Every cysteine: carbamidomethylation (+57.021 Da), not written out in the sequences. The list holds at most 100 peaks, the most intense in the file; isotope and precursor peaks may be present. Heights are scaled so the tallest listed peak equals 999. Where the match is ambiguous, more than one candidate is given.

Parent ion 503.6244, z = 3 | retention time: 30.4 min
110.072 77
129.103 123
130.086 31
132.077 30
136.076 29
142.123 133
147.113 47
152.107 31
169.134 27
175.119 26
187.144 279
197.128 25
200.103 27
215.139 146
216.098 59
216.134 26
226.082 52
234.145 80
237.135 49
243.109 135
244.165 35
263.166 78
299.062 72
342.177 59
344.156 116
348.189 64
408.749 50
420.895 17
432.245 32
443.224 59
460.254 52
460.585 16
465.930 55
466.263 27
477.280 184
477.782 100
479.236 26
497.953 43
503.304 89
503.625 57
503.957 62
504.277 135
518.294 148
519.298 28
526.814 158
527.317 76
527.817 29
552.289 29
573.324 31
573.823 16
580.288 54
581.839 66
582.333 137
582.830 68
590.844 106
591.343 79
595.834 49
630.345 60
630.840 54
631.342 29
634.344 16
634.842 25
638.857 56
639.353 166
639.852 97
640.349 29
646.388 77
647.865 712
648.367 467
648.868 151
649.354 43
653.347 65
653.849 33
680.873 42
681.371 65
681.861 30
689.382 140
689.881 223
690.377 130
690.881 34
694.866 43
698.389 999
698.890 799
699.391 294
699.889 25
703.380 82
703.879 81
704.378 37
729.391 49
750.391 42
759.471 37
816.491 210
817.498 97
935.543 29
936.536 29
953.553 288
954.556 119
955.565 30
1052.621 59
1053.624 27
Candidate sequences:
  ITNQVHGLKGLNSK - almost certain, 99%
Elemental formula: C65H113N21O20
Calculated mass: 1507.8471 Da
Precursor mass error: +2.8 ppm
Matched intensity: 82%
Bonds covered: 12 of 13
Source protein: 26S proteasome non-ATPase regulatory subunit 7 (PSMD7, P51665)
Measured neutral mass: 1507.851 Da
Order not shown by the fragments: G10-L11
Peak assignments: 698.389: y13^2+ | 698.890: y13^2+ iso1 | 647.865: y12^2+ | 648.367: y12^2+ iso1 | 699.391: y13^2+ iso2 | 953.553: y9 | 187.144: a2 | 689.881: y13-17^2+ | 816.491: y8 | 477.280: y9^2+ | 639.353: y12-17^2+ | 526.814: y10^2+ | 648.868: y12^2+ iso2 | 518.294: y5 | 215.139: b2 | 689.382: y13-18^2+ | 582.333: y11-17^2+ | 243.109: internal NQ | 690.377: y13-17^2+ iso1 | 129.103: y1-18 | 954.556: y9 iso1 | 344.156: internal TNQ | 590.844: y11^2+ | 477.782: y9^2+ iso1 | 639.852: y12-17^2+ iso1 | 817.498: y8 iso1 | 234.145: y2 | 591.343: y11^2+ iso1 | 110.072: imm H | 646.388: y6 | 527.317: y10^2+ iso1 | 582.830: y11-17^2+ iso1 | 581.839: y11-18^2+ | 348.189: y3 | 503.957: prec^3+ iso1 | 342.177: internal NQV | 216.098: internal TN | 1052.621: y10 | 443.224: internal TNQV | 503.625: prec^3+ | 638.857: y12-18^2+ | 465.930: y13^3+ | 408.749: y8^2+ | 237.135: internal VH | 147.113: y1 | 750.391: b7 | 759.471: y7 | 690.881: y13-17^2+ iso2 | 432.245: b8^2+ | 130.086: y1-17 | 955.565: y9 iso2 | 935.543: y9-18 | 640.349: y12-17^2+ iso2 | 527.817: y10^2+ iso2 | 519.298: y5 iso1 | 466.263: y13^3+ iso1 | 1053.624: y10 iso1 | 479.236: internal NQVH | 216.134: y2-18 | 699.889: y13^2+ iso3 | 197.128: b2-18

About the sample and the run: The sample analysed here came from Homo sapiens. Cleaved with trypsin. Fragmentation type: HCD.